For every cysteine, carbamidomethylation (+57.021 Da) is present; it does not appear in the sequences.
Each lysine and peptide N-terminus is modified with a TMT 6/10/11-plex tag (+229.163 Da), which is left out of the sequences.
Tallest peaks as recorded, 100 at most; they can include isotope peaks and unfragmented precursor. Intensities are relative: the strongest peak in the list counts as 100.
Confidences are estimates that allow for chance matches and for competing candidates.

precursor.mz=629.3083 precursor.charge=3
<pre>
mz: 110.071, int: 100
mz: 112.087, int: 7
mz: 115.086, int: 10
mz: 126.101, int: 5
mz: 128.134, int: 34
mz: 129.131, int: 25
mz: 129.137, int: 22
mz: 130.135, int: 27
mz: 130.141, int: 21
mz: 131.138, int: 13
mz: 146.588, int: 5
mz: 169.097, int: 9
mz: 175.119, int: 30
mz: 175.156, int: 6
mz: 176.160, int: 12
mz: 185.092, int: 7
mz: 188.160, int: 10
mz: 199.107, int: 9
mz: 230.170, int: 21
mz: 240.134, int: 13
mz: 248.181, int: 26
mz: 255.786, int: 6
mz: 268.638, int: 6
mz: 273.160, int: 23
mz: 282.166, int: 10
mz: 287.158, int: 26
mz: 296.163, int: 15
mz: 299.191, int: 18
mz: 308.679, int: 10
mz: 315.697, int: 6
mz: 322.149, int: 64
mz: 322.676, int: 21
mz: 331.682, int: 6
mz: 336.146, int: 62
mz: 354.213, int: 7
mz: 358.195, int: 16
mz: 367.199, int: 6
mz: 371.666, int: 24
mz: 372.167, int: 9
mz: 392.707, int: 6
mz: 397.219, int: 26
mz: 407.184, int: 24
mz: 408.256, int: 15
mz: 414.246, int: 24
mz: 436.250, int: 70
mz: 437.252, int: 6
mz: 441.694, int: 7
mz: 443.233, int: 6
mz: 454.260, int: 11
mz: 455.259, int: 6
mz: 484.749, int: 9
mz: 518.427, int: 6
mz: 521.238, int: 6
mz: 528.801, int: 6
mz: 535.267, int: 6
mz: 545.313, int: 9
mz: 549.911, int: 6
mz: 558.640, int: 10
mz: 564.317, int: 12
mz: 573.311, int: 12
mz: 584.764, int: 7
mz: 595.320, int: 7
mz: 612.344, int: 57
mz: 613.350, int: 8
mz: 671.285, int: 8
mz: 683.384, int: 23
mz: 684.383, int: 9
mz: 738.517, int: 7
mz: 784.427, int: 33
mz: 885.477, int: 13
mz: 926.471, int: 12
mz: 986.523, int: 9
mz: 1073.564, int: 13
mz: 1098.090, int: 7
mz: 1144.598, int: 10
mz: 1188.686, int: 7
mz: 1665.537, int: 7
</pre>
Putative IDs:
  S[Phospho]HHAASTTTAPTPAAR, confident
Modifications: phosphorylation on S1
Elemental formula: C73[13C]4H126N24[15N]O28P
Theoretical neutral mass: 1884.9046 Da
Precursor error: -0.8 ppm
Bonds covered: 10 of 15
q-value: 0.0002
Taxon: Homo sapiens
Observed mass: 1884.903 Da
Assignments: y1 175.12, y4 414.25, y6 612.34, y7 683.38, y8 784.43, y9 885.48, y10 986.52, y11 1073.56, y12 1144.60, b3 671.29, b3 2+ 336.15, b4 2+ 371.67, b5 2+ 407.18, y4-NH3 397.22, y6-NH3 595.32, b2-H3PO4 436.25, b3-H3PO4 573.31, b3-H3PO4 2+ 287.16, b4-H3PO4 2+ 322.68, b5-H3PO4 2+ 358.20, b6-H2O 2+ 441.69, internal-AP 169.10, internal-PT 199.11, internal-PAA 240.13, internal-APTP 367.20, imm H 110.07, imm R-NH3 112.09, tag ion 230.17, reporter ion 128.13, reporter ion 129.13, reporter ion 129.14, reporter ion 130.14, reporter ion 130.14, reporter ion 131.14, b4 2+ M+1 372.17, b2-H3PO4 M+1 437.25, y6 M+1 613.35, y7 M+1 684.38

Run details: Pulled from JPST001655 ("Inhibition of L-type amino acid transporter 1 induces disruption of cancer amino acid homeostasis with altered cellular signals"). The sample material stems from Homo sapiens. Phosphoproteomics of three human biliary tract cancer cell lines treated briefly with the LAT1 inhibitor JPH203 versus untreated controls. Cells were treated for 15 or 30 minutes to find immediate phosphorylation signaling changes. The sample: material: biliary tract cancer cells; strain: KKU-213; time: 30 min; extract: Fe(III)-IMAC phosphopeptide enrichment. Protease for the digest: trypsin. The instrument used was Q Exactive.